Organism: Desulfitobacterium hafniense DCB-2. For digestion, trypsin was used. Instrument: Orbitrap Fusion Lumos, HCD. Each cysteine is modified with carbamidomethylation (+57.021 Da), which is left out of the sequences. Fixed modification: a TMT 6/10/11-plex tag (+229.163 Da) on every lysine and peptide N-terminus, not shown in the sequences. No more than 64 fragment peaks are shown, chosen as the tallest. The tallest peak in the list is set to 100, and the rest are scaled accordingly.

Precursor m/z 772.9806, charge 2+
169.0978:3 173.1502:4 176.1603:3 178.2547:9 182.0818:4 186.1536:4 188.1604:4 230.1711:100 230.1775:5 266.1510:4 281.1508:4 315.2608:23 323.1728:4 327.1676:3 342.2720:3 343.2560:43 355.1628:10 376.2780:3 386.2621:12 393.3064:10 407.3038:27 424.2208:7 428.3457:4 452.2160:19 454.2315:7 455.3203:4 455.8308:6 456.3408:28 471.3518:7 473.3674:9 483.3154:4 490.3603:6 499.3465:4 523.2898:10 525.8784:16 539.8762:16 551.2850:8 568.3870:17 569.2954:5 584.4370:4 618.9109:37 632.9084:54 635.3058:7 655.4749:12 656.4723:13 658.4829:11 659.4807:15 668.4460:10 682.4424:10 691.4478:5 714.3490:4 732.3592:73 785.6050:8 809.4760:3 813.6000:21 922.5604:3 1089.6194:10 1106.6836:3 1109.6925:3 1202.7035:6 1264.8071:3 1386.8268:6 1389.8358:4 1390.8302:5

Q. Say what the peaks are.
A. 182.0818 is y1 +Y; 281.1508 is y2 +V; 635.3058 is y6; 732.3592 is y7 +P; 1089.6194 is y8 +K; 1202.7035 is y9 +I; 343.2560 is b1 +I; 456.3408 is b2 +I; 813.6000 is b3 +K; 539.8762 is b6++ +PPA; 568.3870 is b7++ +G; 1264.8071 is b8 +E; 632.9084 is b8++; 682.4424 is b9++ +V; 714.3490 is y7-H2O; 315.2608 is a1; 428.3457 is a2; 785.6050 is a3; 169.0978 is int PA; 266.1510 is int PPA; 323.1728 is int PPAG; 355.1628 is int PAGE; 452.2160 is int PPAGE; 454.2315 is int PAGEV; 455.3203 is int KP; 471.3518 is int IK; 551.2850 is int PPAGEV; 230.1711 is cleaved tag

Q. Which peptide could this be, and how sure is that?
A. IIKPPAGEVY (prob. 99%)

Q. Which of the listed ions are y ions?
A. y1, y2, y6, y7, y8 and y9.

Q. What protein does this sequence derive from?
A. NADH-quinone oxidoreductase subunit D (nuoD, Q24UB8), residues 295 to 304.